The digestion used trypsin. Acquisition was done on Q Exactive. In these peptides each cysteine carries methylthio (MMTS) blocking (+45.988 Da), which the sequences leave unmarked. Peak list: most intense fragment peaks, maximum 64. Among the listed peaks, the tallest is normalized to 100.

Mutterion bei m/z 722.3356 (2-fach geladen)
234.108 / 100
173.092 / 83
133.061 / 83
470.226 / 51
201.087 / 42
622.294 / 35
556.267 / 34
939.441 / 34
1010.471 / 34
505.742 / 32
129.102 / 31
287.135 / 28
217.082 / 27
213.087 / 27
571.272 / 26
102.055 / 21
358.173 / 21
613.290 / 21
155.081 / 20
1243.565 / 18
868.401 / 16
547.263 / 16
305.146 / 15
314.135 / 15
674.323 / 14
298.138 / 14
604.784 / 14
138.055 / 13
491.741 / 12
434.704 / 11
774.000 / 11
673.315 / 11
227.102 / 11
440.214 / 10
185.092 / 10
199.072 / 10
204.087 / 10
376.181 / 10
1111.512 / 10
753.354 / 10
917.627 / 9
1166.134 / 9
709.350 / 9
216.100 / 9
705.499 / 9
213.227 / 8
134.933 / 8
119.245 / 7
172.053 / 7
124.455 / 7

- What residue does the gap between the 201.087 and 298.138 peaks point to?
  The peaks are 97.051 apart, matching proline (P) with residue mass 97.053.

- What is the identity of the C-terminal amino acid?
  N (asparagine).

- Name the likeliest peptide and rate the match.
  AEPDTKEPEAAATN
Reliability: 0.98

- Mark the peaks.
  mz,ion
234.108,y2
173.092,a2
133.061,y1
201.087,b2
622.294,y12++
287.135,y3-H2O
217.082,y2-NH3
213.087,int PD
571.272,int PDTKE
102.055,imm E
358.173,y4-H2O
613.290,y12-H2O++
868.401,b8
305.146,y3
314.135,int PDT
298.138,b3
434.704,b8++
673.315,y7
227.102,int EP
440.214,int PEAAA
185.092,int PD-CO
376.181,y4
216.100,y2-H2O

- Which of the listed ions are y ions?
  y1, y2, y3, y4, y7 and y12.

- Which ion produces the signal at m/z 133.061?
  m/z 133.061 corresponds to y1, i.e. the last residue (N), charge 1+.

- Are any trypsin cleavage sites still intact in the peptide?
  n = 1; after K6.